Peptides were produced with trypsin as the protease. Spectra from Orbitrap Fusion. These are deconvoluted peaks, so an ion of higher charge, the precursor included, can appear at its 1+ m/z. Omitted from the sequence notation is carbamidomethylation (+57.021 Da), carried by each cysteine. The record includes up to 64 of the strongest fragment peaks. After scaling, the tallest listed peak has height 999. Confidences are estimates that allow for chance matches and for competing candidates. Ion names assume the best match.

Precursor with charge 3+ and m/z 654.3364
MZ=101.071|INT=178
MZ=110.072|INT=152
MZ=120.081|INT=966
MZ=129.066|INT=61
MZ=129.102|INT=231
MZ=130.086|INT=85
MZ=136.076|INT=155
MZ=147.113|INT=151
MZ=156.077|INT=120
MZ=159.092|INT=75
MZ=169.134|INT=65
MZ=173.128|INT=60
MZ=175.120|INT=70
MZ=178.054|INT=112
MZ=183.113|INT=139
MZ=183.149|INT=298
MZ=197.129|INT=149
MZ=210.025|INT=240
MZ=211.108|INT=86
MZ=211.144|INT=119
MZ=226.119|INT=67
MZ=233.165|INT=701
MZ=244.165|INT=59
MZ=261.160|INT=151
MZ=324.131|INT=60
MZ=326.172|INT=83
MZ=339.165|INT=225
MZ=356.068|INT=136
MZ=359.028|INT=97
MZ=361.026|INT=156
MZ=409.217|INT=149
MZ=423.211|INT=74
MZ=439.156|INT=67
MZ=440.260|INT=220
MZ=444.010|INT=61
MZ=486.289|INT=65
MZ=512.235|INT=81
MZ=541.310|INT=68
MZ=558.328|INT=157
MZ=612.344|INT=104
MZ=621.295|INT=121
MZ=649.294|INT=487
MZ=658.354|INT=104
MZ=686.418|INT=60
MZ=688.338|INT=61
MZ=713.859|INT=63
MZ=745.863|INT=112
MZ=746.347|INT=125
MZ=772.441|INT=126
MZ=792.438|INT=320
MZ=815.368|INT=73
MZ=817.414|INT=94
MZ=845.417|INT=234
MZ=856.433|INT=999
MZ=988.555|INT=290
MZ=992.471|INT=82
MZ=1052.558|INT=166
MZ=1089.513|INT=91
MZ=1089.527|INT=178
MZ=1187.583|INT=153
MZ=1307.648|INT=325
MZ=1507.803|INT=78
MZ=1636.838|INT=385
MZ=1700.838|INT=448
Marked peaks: {"imm(H)": 110.072, "imm(F)": 120.081, "y1": 175.120, "a2": 233.165, "b2": 261.160, "internal GEH": 324.131, "internal PLD": 326.172, "internal DGEH": 439.156, "y4": 440.260, "internal PLDGE": 512.235, "y5": 541.310, "y6": 612.344, "internal PLDGEH": 649.294, "y13 2+": 688.338, "y14-CH4SO 2+": 713.859, "y14 2+": 745.863, "y8-CH4SO": 792.438, "b16 2+": 845.417, "y8": 856.433, "y10-CH4SO": 988.555, "y10": 1052.558, "y16-CH4SO": 1636.838, "y16": 1700.838}
Interpretation: FLPLDGEHPVPM(+15.99)ATPAPR
Estimated probability: 99%
Competing matches: none found
Mods: oxidation on M12 | Monoisotopic mass: 1959.9877 Da | Mass error: -0.2 ppm | Cleavages seen: 10 of 17 | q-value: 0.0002